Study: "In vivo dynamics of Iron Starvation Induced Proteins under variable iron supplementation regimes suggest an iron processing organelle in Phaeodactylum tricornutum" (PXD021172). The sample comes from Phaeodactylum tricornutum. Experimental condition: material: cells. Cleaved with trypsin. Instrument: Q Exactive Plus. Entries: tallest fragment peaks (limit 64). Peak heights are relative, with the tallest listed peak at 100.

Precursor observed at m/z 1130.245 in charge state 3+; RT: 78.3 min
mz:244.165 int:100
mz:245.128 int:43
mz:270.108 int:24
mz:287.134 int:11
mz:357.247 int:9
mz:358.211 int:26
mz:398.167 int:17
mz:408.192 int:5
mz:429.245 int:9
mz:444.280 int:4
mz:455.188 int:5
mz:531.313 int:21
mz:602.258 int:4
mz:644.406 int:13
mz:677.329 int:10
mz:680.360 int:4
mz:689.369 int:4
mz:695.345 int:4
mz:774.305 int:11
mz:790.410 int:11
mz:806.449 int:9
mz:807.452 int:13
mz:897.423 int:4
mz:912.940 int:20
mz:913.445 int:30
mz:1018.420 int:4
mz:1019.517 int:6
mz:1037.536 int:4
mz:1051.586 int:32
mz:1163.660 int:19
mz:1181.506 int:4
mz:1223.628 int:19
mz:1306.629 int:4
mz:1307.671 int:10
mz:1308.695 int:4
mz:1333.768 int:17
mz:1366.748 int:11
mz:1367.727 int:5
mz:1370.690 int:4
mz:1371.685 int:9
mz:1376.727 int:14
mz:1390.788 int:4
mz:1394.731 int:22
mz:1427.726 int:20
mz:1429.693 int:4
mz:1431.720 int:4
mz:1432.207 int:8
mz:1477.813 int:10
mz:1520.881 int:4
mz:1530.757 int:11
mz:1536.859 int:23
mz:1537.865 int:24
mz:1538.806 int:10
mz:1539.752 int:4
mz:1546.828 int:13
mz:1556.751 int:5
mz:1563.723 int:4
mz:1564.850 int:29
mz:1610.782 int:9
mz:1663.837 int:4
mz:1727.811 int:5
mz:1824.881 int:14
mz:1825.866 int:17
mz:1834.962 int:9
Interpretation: AVPFLPRPINLDGSSPGDQGFD(cam)PFYLSSIPK
Reliability: 90%
Modifications: carbamidomethylation on D22
Elemental formula: C157H234N38O46
Theoretical neutral mass: 3387.7139 Da
Explained intensity: 68%
Protein match: Protein fucoxanthin chl a/c protein (Lhcr11, B7GAS4)
Location: 54-84
Precursor neutral mass: 3387.713 Da
Residues the ladder does not order: A1-D12, G17-Q19, P23-F24, P30-K31
Fragment assignments:
- y2, 244.165
- int(PF), 245.128
- int(D(cam)P), 270.108
- y3, 357.247
- int(PFL), 358.211
- int(PGDQ), 398.167
- int(PFY), 408.192
- y4, 444.280
- int(PGDQG), 455.188
- y5, 531.313
- int(PGDQGF), 602.258
- y6, 644.406
- y11-NH3 2+, 677.329
- y7, 807.452
- y16 2+, 912.940
- y16 2+ isotope, 913.445
- y9, 1051.586
- y10, 1223.628
- b12, 1333.768
- y11, 1370.690
- b13, 1390.788
- y12, 1427.726
- b26 2+, 1429.693
- b14, 1477.813
- a15, 1536.859
- a15 isotope, 1537.865
- b15-H2O, 1546.828
- b15, 1564.850
- y15, 1727.811
- y16, 1824.881